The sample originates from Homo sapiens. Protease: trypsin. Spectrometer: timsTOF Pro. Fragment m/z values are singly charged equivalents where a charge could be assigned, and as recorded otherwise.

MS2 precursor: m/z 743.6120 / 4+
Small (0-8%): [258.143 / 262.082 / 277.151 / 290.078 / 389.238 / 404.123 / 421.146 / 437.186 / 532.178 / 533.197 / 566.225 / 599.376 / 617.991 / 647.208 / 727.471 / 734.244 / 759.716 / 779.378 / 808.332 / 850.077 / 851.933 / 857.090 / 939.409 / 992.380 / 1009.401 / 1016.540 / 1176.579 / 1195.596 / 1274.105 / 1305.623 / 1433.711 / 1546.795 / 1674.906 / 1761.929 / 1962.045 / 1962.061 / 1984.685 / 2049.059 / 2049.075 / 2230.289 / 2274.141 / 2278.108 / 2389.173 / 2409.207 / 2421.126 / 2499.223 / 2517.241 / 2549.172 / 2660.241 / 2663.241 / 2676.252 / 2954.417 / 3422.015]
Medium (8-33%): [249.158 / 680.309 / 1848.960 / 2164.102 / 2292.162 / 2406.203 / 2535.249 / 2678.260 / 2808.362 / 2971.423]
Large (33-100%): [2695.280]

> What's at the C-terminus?
K (lysine).

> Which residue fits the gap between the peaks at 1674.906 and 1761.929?
A residue mass of 87.032, that of serine (S), matches the observed gap of 87.023.

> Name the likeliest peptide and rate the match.
* YIC(cam)ENQDSISSKLKEC(cam)C(cam)EKPLLEK (confidence 99%)

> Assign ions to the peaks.
389.238 is y3 | 599.376 is y5 | 727.471 is y6 | 1016.540 is y8 | 1176.579 is y9 | 1305.623 is y10 | 1433.711 is y11 | 1546.795 is y12 | 1674.906 is y13 | 1761.929 is y14 | 1848.960 is y15 | 1962.045 is y16 | 2049.075 is y17 | 2164.102 is y18 | 2292.162 is y19 | 2406.203 is y20 | 2535.249 is y21 | 2695.280 is y22 | 2808.362 is y23 | 277.151 is b2 | 437.186 is b3 | 566.225 is b4 | 808.332 is b6 | 258.143 is y2-H2O | 2274.141 is y19-H2O | 2389.173 is y20-NH3 | 2517.241 is y21-H2O | 992.380 is b8-H2O | 2678.260 is b22-H2O | 249.158 is a2 | 2971.423 is precursor | 404.123 is C(cam)EN internal

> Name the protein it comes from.
Albumin (ALB, P02768), residues 287 to 310.

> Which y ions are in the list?
y3, y5, y6, y8, y9, y10, y11, y12, y13, y14, y15, y16, y17, y18, y19, y20, y21, y22 and y23.

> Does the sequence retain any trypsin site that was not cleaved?
2 skipped, after K12 and K14.